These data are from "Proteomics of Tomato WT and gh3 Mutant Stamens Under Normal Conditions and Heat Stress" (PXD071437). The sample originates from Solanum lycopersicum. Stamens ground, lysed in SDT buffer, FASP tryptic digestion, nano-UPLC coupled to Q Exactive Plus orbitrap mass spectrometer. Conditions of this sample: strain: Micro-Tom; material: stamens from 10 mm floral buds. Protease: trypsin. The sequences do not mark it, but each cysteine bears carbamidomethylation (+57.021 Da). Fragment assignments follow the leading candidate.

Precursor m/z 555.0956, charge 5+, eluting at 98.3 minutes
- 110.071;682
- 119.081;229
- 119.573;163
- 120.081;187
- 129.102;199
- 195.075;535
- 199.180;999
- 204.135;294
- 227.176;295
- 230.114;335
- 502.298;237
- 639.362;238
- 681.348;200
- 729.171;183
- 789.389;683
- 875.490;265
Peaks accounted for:
204.14	y2 +GK
502.30	y5 +NAL
639.36	y6 +H
875.49	y8 +HV
681.35	y13++
789.39	y15++ +SE
227.18	b2 +LL
129.10	y1-H2O
199.18	a2
230.11	internal TQ
110.07	imm. H
120.08	imm. F
Best hit: LLTQFLEHLVSEGSQDVHVHNALGK, probability 90%
Mods: none
Calculated monoisotopic mass: 2770.4402 Da
Error: +0.5 ppm
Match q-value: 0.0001
Measured neutral mass: 2770.442 Da
Residues whose order the peaks leave open: T3-V10, S11-E12, G13-V17, H18-V19, N21-L23, G24-K25